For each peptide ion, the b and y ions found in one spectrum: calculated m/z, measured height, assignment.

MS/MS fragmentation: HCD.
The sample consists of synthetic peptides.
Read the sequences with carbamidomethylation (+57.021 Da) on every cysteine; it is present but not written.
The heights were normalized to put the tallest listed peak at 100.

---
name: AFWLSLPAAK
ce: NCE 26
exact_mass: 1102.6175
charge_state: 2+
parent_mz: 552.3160
Mz: [147.113, 218.150, 219.113, 289.187, 386.240, 405.192, 443.263, 499.324, 516.797, 518.276, 586.356, 605.308, 699.440, 718.392, 885.519]
abundance: [1.6, 2.1, 19.6, 1.0, 29.5, 34.8, 24.9, 13.8, 3.5, 5.9, 100.0, 1.7, 72.7, 0.6, 64.7]
ion: ["y1", "y2", "b2", "y3", "y4", "b3", "y8^2", "y5", "y9^2", "b4", "y6", "b5", "y7", "b6", "y8"]

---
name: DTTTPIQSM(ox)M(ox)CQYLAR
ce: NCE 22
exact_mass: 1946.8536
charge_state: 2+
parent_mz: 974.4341
Mz: [175.119, 217.082, 246.156, 359.240, 419.177, 516.230, 522.303, 629.314, 660.281, 757.373, 765.349, 810.393, 815.873, 844.405, 866.397, 916.921, 957.428, 991.440, 1104.464, 1191.495, 1319.554, 1426.565, 1529.691, 1589.628, 1702.712]
abundance: [6.8, 0.6, 7.8, 5.4, 5.6, 1.0, 3.6, 6.1, 1.1, 7.0, 100.0, 2.4, 16.8, 2.2, 9.3, 0.9, 5.3, 1.0, 4.0, 15.0, 11.1, 0.7, 11.3, 0.7, 1.0]
ion: ["y1", "b2", "y2", "y3", "b4", "b5", "y4", "b6", "y10^2", "b7", "y12^2", "y6", "y13^2", "b8", "y14^2", "y15^2", "y7", "b9", "y8", "y9", "y10", "b12", "y12", "b13", "b14"]

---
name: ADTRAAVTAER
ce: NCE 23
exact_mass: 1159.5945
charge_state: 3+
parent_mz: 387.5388
Mz: [175.119, 187.071, 188.103, 222.614, 238.627, 258.132, 288.119, 288.161, 293.651, 304.162, 323.680, 343.185, 375.199, 393.709, 429.227, 437.249, 444.220, 476.246, 487.773, 515.257, 545.286, 575.315, 586.294, 646.352, 685.363, 717.389, 786.410]
abundance: [8.2, 12.6, 3.1, 1.1, 30.2, 3.4, 0.3, 6.3, 20.9, 17.3, 0.1, 4.9, 50.5, 6.3, 0.3, 3.2, 3.5, 100.0, 70.2, 7.9, 41.7, 10.7, 43.6, 0.7, 15.7, 0.5, 1.0]
ion: ["y1", "b2", "y3^2", "b4^2", "y4^2", "b5^2", "b3", "y5^2", "b6^2", "y2", "y6^2", "b7^2", "y3", "b8^2", "b9^2", "y8^2", "b4", "y4", "y9^2", "b5", "y10^2", "y5", "b6", "y6", "b7", "y7", "b8"]

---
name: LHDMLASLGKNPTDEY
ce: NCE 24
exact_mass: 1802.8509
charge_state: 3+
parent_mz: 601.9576
Mz: [182.081, 251.150, 311.124, 341.173, 366.177, 384.689, 426.151, 441.231, 497.218, 518.751, 533.789, 590.811, 610.302, 624.251, 639.337, 681.339, 689.861, 747.375, 768.371, 811.896, 866.389, 881.455, 923.411, 938.476, 1036.495, 1066.571, 1123.527, 1180.614]
abundance: [100.0, 13.9, 7.3, 2.4, 7.1, 8.6, 4.2, 2.9, 8.3, 10.2, 2.7, 16.4, 22.9, 14.6, 2.4, 35.9, 24.0, 51.0, 41.6, 86.0, 7.1, 9.3, 52.6, 4.2, 3.6, 2.5, 3.7, 2.5]
ion: ["y1", "b2", "y2", "b6^2", "b3", "b7^2", "y3", "b8^2", "b4", "y9^2", "b10^2", "b11^2", "b5", "y5", "b12^2", "b6", "b13^2", "b14^2", "b7", "b15^2", "y7", "b8", "y8", "b9", "y9", "b10", "y10", "b11"]

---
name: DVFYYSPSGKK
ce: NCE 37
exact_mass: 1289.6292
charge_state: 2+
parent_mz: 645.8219
Mz: [147.113, 215.103, 275.208, 332.229, 362.171, 419.261, 465.240, 516.314, 525.234, 538.774, 603.346, 766.409, 929.473, 1076.541]
abundance: [6.1, 75.8, 8.4, 12.3, 31.5, 8.5, 2.4, 100.0, 3.3, 3.1, 75.7, 98.1, 68.2, 34.6]
ion: ["y1", "b2", "y2", "y3", "b3", "y4", "y8^2", "y5", "b4", "y9^2", "y6", "y7", "y8", "y9"]